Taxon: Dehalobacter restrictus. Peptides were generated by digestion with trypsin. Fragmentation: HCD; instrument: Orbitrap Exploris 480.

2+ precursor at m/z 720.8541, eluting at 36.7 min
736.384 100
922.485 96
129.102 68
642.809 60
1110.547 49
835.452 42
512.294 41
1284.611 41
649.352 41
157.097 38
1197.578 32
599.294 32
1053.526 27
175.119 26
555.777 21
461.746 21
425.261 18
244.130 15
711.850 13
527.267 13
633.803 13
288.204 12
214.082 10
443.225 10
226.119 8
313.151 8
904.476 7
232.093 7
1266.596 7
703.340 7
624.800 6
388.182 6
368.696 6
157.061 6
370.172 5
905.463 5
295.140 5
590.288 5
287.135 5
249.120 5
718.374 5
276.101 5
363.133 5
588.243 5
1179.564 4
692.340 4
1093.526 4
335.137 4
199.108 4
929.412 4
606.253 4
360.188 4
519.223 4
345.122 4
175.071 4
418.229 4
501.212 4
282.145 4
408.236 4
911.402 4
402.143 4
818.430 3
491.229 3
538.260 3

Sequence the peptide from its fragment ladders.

The neutral mass is 1439.694 Da for the 2+ precursor at m/z 720.8541.

y ladder, read from the C-terminal end, beginning with water plus a proton (19.018):
y1 175.119: +156.101 = R
y2 288.204: +113.085 = L/I
y3 425.261: +137.057 = H
y4 512.294: +87.033 = S
y5 649.352: +137.058 = H
y6 736.384: +87.032 = S
y7 835.452: +99.068 = V
y8 922.485: +87.033 = S
y9 1053.526: +131.041 = M
y10 1110.547: +57.021 = G
y11 1197.578: +87.031 = S
y12 1284.611: +87.033 = S
From the final y ion to the whole peptide (MH+): 156.09 = a gap that could be R, or G + V

Stepping through the b ions from the N-terminus, beginning from a proton (1.007):
b(n) 157.097: +156.090 = a gap that could be R, or G + V
b(n) 244.130: +87.033 = S
b(n) 388.182: +144.052 = a gap that could be G + S
b(n) 519.223: +131.041 = M
b(n) 606.253: +87.030 = S
b(n) 929.412: +323.159 = residues left unassigned
b(n) 1266.596: +337.184 = residues left unassigned
Last b ion to MH+ minus water: 156.09 = R

Together the steps give <gap 156.090>SSGMSVSHSHLR, with each open stretch written as its mass. L stands for leucine or isoleucine, which have the same mass.

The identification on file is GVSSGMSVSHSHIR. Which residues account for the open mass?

- GV: calculated 156.090, observed 156.090
The whole peptide comes to 1439.694 Da, against 1439.694 measured.

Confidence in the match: 99%
Peak labels: 129.10 -> a2, 157.06 -> int. SS-H2O, 157.10 -> b2, 175.07 -> int. SS, 175.12 -> y1, 214.08 -> int. SSG-H2O, 226.12 -> b3-H2O, 232.09 -> int. SSG, 244.13 -> b3, 276.10 -> int. SGM, 288.20 -> y2, 313.15 -> b4-H2O, 360.19 -> a5, 363.13 -> int. SSGM, 370.17 -> b5-H2O, 388.18 -> b5, 408.24 -> y3-NH3, 418.23 -> y7++, 425.26 -> y3, 461.75 -> y8++, 491.23 -> a6, 501.21 -> b6-H2O, 512.29 -> y4, 519.22 -> b6, 527.27 -> y9++, 555.78 -> y10++, 588.24 -> b7-H2O, 590.29 -> y11-H2O++, 599.29 -> y11++, 606.25 -> b7, 633.80 -> b13++, 642.81 -> y12++, 649.35 -> y5, 692.34 -> y13++, 711.85 -> precursor-H2O++, 718.37 -> y6-H2O, 736.38 -> y6, 818.43 -> y7-NH3, 835.45 -> y7, 904.48 -> y8-H2O, 905.46 -> y8-NH3, 911.40 -> b10-H2O, 922.49 -> y8, 929.41 -> b10, 1053.53 -> y9, 1093.53 -> y10-NH3, 1110.55 -> y10, 1179.56 -> y11-H2O, 1197.58 -> y11, 1266.60 -> b13, 1284.61 -> y12